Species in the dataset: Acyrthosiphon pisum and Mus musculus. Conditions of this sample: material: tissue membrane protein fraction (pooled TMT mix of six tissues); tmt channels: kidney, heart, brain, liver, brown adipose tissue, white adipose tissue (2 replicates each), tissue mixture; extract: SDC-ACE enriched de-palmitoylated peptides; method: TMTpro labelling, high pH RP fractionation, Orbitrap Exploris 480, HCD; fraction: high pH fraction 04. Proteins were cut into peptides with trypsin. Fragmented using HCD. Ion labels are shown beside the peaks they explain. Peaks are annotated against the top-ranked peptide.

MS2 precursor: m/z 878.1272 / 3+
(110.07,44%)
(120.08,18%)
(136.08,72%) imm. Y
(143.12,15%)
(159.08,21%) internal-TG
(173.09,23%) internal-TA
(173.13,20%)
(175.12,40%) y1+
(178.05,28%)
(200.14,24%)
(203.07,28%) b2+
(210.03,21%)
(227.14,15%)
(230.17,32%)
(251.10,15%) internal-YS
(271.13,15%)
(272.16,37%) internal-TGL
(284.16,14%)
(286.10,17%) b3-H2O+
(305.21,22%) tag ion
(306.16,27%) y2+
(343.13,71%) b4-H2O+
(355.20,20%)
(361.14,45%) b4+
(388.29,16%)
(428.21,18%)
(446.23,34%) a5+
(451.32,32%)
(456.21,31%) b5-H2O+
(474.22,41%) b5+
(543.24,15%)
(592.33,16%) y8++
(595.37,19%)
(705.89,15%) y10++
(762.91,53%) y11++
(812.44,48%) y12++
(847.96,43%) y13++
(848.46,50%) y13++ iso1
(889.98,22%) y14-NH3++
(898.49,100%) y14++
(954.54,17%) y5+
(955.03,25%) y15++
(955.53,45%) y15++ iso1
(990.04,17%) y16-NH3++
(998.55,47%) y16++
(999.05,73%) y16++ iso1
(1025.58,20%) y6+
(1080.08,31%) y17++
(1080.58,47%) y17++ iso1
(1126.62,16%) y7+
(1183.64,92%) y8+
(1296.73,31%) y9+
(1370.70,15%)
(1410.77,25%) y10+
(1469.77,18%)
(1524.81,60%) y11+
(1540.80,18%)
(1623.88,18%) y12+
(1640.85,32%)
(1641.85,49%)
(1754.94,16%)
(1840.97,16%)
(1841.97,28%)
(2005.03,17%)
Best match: SDTGLYSITAVNNLGTASK(tmtpro)EMR
P(correct): 0.99
Not ruled out: none
Modifications: a TMTpro tag on K19 | Elemental formula: C105[13C]7H187N29[15N]2O39S | Calculated mass: 2631.3499 Da | Precursor error: +3.8 ppm | Bond coverage: 17 of 21 | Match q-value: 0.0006 | Protein match: Titin (Ttn, A2ASS6) | Protein positions: 17978-17999 | Species: Mus musculus | Precursor neutral mass: 2631.360 Da | Stretches of unproven order: S1-D2, T3-G4, S18-E20